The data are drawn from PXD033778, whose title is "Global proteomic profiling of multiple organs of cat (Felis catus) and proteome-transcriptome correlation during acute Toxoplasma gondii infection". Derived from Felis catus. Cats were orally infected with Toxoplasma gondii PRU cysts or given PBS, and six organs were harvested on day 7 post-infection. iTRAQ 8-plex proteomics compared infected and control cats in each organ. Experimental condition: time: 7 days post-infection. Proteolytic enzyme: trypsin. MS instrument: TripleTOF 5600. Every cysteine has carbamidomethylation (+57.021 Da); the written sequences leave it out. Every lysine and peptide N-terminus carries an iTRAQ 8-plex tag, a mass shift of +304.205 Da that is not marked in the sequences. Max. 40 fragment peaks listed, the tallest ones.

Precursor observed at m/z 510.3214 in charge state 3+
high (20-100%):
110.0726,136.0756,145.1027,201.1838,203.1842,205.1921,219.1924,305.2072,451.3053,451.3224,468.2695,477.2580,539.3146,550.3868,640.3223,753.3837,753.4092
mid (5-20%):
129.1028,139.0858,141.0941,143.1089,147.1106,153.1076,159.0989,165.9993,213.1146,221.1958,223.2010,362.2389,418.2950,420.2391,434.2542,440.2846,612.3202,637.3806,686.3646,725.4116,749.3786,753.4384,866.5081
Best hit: GDYILIVK 99%
Molecular formula: C58[13C]14H121N15[15N]2O18
Calculated monoisotopic mass: 1527.9486 Da
Precursor mass error: -4.1 ppm
Explained intensity: 39%
Backbone bonds with an ion: 7 of 7
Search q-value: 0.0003
Protein's organism: Felis catus
Observed mass: 1527.942 Da
Order taken from the database: none
Ion assignments: 136.0756 (Y immonium), 362.2389 (b_1), 451.3224 (y_1), 477.2580 (b_2), 550.3868 (y_2), 612.3202 (a_3), 640.3223 (b_3), 725.4116 (a_4), 753.4092 (b_4), 866.5081 (b_5)